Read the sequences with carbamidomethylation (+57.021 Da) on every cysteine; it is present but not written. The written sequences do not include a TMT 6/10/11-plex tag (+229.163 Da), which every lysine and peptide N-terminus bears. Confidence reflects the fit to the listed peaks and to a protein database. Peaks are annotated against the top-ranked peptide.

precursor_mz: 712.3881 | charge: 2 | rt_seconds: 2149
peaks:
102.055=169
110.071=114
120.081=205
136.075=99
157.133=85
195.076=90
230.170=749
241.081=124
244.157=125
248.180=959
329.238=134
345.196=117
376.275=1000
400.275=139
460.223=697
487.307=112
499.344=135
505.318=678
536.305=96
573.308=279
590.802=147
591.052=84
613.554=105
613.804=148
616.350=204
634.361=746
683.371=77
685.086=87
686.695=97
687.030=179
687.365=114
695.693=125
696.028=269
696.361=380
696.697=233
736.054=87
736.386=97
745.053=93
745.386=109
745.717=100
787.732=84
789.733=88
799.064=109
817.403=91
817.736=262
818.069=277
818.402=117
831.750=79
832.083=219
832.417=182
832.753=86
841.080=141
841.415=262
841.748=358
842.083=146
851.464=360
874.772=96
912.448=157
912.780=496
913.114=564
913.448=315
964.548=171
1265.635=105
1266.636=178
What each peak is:
ion	m/z
y1	376.275
y2	536.305
y3	683.371
y5	851.464
y6	964.548
b1	345.196
b2	460.223
b3	573.308
immonium F	120.081
tag ion	230.170
Candidate: DDLPAFCK
How sure: very high
Chemical formula: C58[13C]8H104N12[15N]2O18S | Calculated monoisotopic mass: 1422.7583 Da | Intensity explained: 26% | Bonds covered: 6 of 7 | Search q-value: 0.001 | Organism: Oceanidesulfovibrio marinus | Observed mass: 1422.762 Da | Termini: one end was not made by the enzyme | Order not shown by the fragments: P4-A5

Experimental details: Sample species: Oceanidesulfovibrio marinus. Sample details: run type: fraction series; strain: CS1; material: cells. Digestion of the proteins employed trypsin. The measurements used Q Exactive Plus as the mass spectrometer and HCD for fragmentation.